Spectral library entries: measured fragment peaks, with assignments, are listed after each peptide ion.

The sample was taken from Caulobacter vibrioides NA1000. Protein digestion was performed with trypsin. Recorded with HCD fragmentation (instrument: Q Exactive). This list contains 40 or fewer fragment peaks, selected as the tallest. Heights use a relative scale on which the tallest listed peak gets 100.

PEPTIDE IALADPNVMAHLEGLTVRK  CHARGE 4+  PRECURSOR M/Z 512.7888
157.133 100 a2+
185.128 83 b2+
212.103 13 internal PN
273.170 14
274.073 25
298.211 13 b3+
300.154 31 internal LAD
311.169 12 internal PNV
327.161 9
340.143 9 internal MAH
353.069 29
402.279 9 y3+
420.193 33
474.267 14
484.278 9 b5+
503.326 10 y4+
507.939 9
522.293 54 y14+++
522.625 60 y14+++ 13C
526.815 13 y9++
527.313 21
562.330 20 y10++
627.853 37 y11++
673.432 15 y6+
674.444 9
677.388 9 y12++
677.884 12 y12++ 13C
695.368 10 b7+
734.408 24 y13++
774.422 9 y14-NH3++
782.932 80 y14++
802.473 35 y7+
815.461 12
840.447 28 y15++
875.963 30 y16++
915.557 29 y8+
1011.845 11
1012.097 37
1052.618 12 y9+
2052.498 9
Certainty: 99%